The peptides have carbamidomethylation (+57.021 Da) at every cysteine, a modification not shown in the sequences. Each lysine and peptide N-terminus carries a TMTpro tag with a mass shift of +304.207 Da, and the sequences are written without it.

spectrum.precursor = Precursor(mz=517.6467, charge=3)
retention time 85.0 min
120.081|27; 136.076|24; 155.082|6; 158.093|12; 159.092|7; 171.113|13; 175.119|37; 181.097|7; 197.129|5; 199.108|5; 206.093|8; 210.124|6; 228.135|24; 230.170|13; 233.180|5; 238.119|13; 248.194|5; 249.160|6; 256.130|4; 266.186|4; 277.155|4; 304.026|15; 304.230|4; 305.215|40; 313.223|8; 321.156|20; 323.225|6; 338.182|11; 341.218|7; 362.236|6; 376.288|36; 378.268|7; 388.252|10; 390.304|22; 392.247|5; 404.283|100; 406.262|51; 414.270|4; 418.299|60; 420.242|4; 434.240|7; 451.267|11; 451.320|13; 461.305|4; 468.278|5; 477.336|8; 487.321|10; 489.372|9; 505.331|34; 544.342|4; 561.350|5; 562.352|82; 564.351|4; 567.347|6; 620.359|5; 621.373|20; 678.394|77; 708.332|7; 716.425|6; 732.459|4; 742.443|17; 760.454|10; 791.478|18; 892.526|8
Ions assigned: 175.119 is y1+, 338.182 is y2+, 451.267 is y3+, 564.351 is y4+, 621.373 is y5+, 678.394 is y6+, 791.478 is y7+, 892.526 is y8+, 406.262 is b1+, 505.331 is b2+, 562.352 is b3+, 760.454 is b5+, 158.093 is y1-NH3+, 321.156 is y2-NH3+, 434.240 is y3-NH3+, 487.321 is b2-H2O+, 544.342 is b3-H2O+, 742.443 is b5-H2O+, 378.268 is a1+, 477.336 is a2+, 732.459 is a5+, 155.082 is int. GP, 171.113 is int. LG, 181.097 is int. PT-H2O, 199.108 is int. PT, 228.135 is int. LGG, 238.119 is int. GPT-H2O, 249.160 is int. LY-CO, 256.130 is int. GPT, 277.155 is int. LY, 341.218 is int. LGGL, 136.076 is immonium Y, 305.215 is cleaved tag
Peptide: TVGPTLGGLLYR (very high)
Formula: C65[13C]7H120N16[15N]2O19; Theoretical neutral mass: 1549.9153 Da; Precursor error: +1.9 ppm; Bond coverage: 11 of 11; Neutral mass: 1549.918 Da; Order not shown by the fragments: none

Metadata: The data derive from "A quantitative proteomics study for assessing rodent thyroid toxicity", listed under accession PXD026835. Sample origin: Rattus norvegicus. Tissue lysed in RIPA buffer with inhibitors; SP3 digestion with trypsin; TMTpro 16-plex labelling; two fractions; nano-LC (UltiMate 3000, NanoMate ESI) on Q Exactive HF, top-15 data-dependent acquisition. Sample conditions: strain: Wistar (RjHan:WI), male; material: liver; fraction: 1. Enzyme used for proteolysis: trypsin. These are HCD spectra acquired on Q Exactive HF.